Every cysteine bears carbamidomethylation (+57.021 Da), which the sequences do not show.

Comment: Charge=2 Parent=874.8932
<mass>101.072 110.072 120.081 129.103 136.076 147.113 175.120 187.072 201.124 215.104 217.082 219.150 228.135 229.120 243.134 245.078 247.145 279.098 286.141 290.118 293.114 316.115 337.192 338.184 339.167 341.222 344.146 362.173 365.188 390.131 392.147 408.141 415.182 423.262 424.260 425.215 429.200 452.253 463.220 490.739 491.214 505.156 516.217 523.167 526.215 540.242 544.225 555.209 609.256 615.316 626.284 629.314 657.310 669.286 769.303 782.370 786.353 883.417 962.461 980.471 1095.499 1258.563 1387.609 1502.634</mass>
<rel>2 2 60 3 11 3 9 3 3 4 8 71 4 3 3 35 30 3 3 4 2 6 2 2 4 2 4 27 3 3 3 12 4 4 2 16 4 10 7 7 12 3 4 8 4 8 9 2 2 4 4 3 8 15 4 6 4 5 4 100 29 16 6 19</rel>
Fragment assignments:
175.120	y1 +R
338.184	y2 +Y
425.215	y3 +S
540.242	y4 +D
669.286	y5 +E
782.370	y6 +I
883.417	y7 +T
980.471	y8 +P
490.739	y8++
1095.499	y9 +D
1258.563	y10 +Y
1387.609	y11 +E
1502.634	y12 +D
247.145	b2 +FV
362.173	b3 +D
491.214	b4 +E
769.303	b6 +YD
962.461	y8-H2O
219.150	a2
463.220	a4
215.104	int. VD
217.082	int. DE-CO
243.134	int. IE
245.078	int. DE
279.098	int. YD
293.114	int. EY
344.146	int. VDE
390.131	int. DEY-H2O
408.141	int. DEY
523.167	int. DEYD
120.081	imm(F)
136.076	imm(Y)
Peptide: FVDEYDPTIEDSYR - confident
Mods: none
Chemical formula: C78H109N17O29
Calculated monoisotopic mass: 1747.7577 Da
Intensity explained: 82%
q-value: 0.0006
Observed mass: 1747.772 Da
Termini: one end was not made by the enzyme

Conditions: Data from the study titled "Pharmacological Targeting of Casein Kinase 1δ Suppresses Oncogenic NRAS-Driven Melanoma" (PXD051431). Derived from Homo sapiens. Sample conditions: strain: SK-MEL-103; material: cells; treatment: bait: FLAG-S-NRAS Q61R; extract: tandem affinity purification (anti-FLAG then S-protein). The peptides come from proteins digested with trypsin. Instrument: Q Exactive (fragmentation by HCD).